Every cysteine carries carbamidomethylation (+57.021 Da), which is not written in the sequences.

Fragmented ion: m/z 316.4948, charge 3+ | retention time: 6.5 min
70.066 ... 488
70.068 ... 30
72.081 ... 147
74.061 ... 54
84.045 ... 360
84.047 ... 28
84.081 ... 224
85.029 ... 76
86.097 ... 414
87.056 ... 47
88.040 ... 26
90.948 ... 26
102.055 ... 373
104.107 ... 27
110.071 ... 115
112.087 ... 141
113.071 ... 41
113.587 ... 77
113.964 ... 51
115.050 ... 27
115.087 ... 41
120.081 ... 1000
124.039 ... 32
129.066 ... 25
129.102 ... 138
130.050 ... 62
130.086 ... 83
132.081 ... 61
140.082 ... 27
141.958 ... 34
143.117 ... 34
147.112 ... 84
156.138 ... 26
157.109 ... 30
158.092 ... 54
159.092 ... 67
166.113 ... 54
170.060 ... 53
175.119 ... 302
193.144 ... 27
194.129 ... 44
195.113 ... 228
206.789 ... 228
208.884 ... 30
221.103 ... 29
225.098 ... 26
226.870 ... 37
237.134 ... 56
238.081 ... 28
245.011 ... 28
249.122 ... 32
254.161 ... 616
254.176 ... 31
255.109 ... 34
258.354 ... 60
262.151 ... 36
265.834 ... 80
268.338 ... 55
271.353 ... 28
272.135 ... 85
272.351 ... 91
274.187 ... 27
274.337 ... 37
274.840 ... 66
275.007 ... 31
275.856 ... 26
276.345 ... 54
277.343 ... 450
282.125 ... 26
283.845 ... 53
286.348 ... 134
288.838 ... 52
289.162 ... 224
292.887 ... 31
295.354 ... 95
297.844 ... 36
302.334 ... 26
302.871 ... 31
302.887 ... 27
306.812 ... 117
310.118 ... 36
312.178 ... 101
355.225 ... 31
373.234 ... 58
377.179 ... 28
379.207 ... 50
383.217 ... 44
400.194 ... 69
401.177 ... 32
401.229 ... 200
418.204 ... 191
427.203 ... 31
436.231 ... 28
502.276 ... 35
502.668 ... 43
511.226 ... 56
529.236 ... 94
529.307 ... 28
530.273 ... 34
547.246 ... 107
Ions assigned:
  175.12 y1 +R
  289.16 y2 +N
  418.20 y3 +E
  547.25 y4 +E
  254.16 b2 +RP
  401.23 b3 +F
  530.27 b4 +E
  157.11 y1-18
  158.09 y1-17
  272.14 y2-17
  400.19 y3-18
  401.18 y3-17
  529.24 y4-18
  237.13 b2-17
  383.22 b3-18
  373.23 a3
  502.28 a4
  70.07 imm. P
  84.05 imm. E-18
  87.06 imm. N
  102.06 imm. E
  112.09 imm. R-17
  120.08 imm. F
Sequence: RPFEENR [near certain]
Modified residues: none
Formula: C40H62N14O13
Mass error: +0.5 ppm
Backbone bonds with an ion: 5 of 6
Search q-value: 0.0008
Organism: Mus musculus
Neutral mass: 946.463 Da
Order not fixed by the main ion series: R1-P2

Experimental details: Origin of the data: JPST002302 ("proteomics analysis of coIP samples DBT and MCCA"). In terms of species, the sample is from Mus musculus. Conditions of this sample: genotype: wild type; treatment: IgG control pull-down. Protein cleavage by trypsin. The peptide ions were fragmented by HCD; the mass spectrometer was Q Exactive.